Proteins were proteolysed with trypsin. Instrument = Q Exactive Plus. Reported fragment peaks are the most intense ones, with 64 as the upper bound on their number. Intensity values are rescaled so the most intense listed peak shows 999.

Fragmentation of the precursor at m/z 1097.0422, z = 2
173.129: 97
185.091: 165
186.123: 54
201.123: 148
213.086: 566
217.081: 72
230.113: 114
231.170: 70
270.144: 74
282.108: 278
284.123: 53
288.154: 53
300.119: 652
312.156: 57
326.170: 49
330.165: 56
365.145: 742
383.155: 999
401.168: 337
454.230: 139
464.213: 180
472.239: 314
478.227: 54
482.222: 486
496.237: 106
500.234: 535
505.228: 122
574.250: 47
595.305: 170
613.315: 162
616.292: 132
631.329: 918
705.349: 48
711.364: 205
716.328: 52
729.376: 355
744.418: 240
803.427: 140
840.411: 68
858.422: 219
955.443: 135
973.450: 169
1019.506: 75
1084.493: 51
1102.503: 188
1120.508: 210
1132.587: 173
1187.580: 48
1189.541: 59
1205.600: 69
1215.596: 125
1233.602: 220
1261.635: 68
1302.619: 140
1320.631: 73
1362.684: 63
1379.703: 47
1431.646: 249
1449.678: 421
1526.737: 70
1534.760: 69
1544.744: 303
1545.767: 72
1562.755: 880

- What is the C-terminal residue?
  L/I, leucine or isoleucine.

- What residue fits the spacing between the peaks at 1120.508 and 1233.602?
  The gap equals 113.094 and corresponds to leucine or isoleucine (L/I), which has a residue mass of 113.084.

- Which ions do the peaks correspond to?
  231.17 (y(2)+), 631.33 (y(6)+), 744.42 (y(7)+), 616.29 (b(6)+), 729.38 (b(7)+), 858.42 (b(8)+), 973.45 (b(9)+), 1120.51 (b(10)+), 1233.60 (b(11)+), 1320.63 (b(12)+), 1449.68 (b(13)+), 1562.76 (b(14)+), 613.32 (y(6)-H2O+), 284.12 (b(3)-H2O+), 711.36 (b(7)-H2O+), 840.41 (b(8)-H2O+), 955.44 (b(9)-H2O+), 1102.50 (b(10)-H2O+), 1215.60 (b(11)-H2O+), 1302.62 (b(12)-H2O+), 1431.65 (b(13)-H2O+), 716.33 (b(13)-H2O++), 1544.74 (b(14)-H2O+), 1205.60 (a(11)+), 1534.76 (a(14)+), 173.13 (int(LS-CO)), 185.09 (int(PD-CO)), 186.12 (int(GK)), 201.12 (int(LS)), 213.09 (int(PD)), 217.08 (int(SE)), 270.14 (int(STV-H2O)), 282.11 (int(PDS-H2O)), 288.15 (int(STV)), 300.12 (int(PDS)), 312.16 (int(LSE-H2O)), 326.17 (int(LPD)), 330.17 (int(LSE)), 401.17 (int(PDST)), 500.23 (int(PDSTV)), 505.23 (int(IEDF))

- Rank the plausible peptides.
  - EATEGKIEDFLSELPDSTVL (near certain)

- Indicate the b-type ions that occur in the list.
  b6, b7, b8, b9, b10, b11, b12, b13 and b14.

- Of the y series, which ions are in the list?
  y2, y6 and y7.

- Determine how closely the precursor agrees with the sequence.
  The m/z calculates to 1097.0441, so the error is -1.7 ppm.

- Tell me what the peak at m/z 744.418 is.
  Peak at m/z 744.418, assigned y(7)+: the last 7 residues (LPDSTVL), charge 1+.